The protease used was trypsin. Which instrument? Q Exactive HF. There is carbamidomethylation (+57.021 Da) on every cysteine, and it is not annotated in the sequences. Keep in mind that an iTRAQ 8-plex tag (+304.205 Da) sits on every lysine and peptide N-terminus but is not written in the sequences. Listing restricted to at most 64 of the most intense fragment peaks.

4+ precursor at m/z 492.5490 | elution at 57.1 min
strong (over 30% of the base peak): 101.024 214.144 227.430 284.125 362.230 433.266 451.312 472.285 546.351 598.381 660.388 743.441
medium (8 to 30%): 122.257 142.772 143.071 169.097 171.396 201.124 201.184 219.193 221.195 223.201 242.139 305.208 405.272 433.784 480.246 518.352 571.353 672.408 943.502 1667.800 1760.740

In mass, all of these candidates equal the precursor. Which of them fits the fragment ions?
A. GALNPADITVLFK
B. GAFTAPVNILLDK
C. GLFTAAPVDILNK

Selected: A, GALNPADITVLFK. The matched b and y ions number 7 for A, 3 for B and 2 for C.

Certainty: 0.99
Annotation: 660.388: b4 | 451.312: y1 | 433.266: b2 | 598.381: y2 | 546.351: b3 | 362.230: b1 | 943.502: b7 | 405.272: a2 | 518.352: a3 | 305.208: whole tag